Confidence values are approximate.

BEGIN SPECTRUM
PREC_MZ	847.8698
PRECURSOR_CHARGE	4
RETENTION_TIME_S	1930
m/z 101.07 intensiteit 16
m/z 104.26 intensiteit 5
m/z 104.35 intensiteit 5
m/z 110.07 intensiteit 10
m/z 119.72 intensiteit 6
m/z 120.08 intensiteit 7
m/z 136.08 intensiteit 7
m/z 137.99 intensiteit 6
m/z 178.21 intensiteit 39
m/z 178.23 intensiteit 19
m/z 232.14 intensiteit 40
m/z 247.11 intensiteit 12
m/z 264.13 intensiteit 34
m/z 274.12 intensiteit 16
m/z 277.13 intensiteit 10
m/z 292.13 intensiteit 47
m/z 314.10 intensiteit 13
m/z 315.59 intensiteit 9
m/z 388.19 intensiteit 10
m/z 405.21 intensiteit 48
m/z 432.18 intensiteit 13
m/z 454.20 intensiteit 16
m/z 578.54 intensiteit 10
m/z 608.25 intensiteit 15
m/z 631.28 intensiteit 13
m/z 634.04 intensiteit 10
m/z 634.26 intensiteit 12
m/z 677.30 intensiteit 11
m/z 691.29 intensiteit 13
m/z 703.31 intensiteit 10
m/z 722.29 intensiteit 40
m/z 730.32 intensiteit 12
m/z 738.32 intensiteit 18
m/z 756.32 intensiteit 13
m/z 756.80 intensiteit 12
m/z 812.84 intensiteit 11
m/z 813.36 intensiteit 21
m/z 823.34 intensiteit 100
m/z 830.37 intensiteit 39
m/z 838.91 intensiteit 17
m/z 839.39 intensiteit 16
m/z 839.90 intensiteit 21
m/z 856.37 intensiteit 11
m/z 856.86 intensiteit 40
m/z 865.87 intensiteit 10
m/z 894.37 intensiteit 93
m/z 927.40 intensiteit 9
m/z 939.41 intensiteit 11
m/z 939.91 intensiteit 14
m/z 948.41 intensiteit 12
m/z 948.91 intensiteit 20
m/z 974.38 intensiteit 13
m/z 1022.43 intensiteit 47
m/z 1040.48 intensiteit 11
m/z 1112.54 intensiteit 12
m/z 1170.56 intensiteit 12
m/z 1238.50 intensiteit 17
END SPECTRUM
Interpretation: QYLPSGMEHSMHMISPSPNNQQATNTC(cam)DGR (good)
Mods: carbamidomethylation on C27
Molecular formula: C137H214N44O49S4
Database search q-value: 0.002
Precursor neutral mass: 3387.450 Da
Ions assigned: y7+ (823.34); y8+ (894.37); b3+ (405.21); b2+ (292.13); y9+ (1022.43); y2+ (232.14); b15-NH3++ (856.86); y6+ (722.29); y15++ (830.37); a2+ (264.13); b14-NH3++ (813.36); b17-NH3++ (948.91); y13++ (738.32); internal PNNQ (454.20); a1+ (101.07); b2-H2O+ (274.12); y5+ (608.25); b12-NH3++ (691.29); b11++ (631.28); b13-H2O++ (756.32); b17-H2O++ (948.41); b13-NH3++ (756.80); b14-H2O++ (812.84); b15-H2O++ (856.37); H immonium (110.07); b3-NH3+ (388.19); Y immonium (136.08)

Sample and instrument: Conditions of this sample: run type: standard; material: synthetic tryptic peptide pool. Setup: Orbitrap Fusion ETD, HCD. The sample consists of synthetic peptides.